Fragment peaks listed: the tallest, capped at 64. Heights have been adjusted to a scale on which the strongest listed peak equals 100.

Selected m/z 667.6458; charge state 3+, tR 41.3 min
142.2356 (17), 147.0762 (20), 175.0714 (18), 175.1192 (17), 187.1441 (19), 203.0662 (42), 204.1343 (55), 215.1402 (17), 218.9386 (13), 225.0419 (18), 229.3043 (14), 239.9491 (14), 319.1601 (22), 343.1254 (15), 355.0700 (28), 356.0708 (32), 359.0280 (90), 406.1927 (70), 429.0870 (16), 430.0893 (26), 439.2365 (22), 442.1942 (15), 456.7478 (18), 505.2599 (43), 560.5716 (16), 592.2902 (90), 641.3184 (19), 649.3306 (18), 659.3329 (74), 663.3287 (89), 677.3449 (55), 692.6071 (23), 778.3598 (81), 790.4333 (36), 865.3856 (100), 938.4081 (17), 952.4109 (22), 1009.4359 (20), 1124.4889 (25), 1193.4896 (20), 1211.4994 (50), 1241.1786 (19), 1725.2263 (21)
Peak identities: 204.13 y2 +GK; 319.16 y3 +D; 406.19 y4 +S; 505.26 y5 +V; 592.29 y6 +S; 663.33 y7 +A; 778.36 y8 +D; 865.39 y9 +S; 952.41 y10 +S; 1009.44 y11 +G; 1211.50 y13 +SD; 677.34 b7; 790.43 b8 +I; 439.24 b9^2 +S; 1193.49 y13-18; 659.33 b7-18; 147.08 SS-28 internal; 175.07 SS internal; 187.14 TI-28 internal; 203.07 SD internal; 215.14 TI internal
First choice: AKSSTTTISDGSSDASVSDGK (0.99)
Molecular formula: C78H133N23O38
Theoretical neutral mass: 1999.9182 Da
Precursor mass error: -1.3 ppm
Cleavages seen: 13 of 20
Specificity: one end was not made by the enzyme
Order not shown by the fragments: A1-T7, G20-K21

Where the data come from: Sampled organism(s): Arabidopsis thaliana. The sample: material: seedlings; time: 8 days growth, 6 h biotin labelling; medium: liquid medium; extract: streptavidin-purified biotinylated proteins, on-bead trypsin digest. The protease used was trypsin. Mass spectrometer: Q Exactive Plus.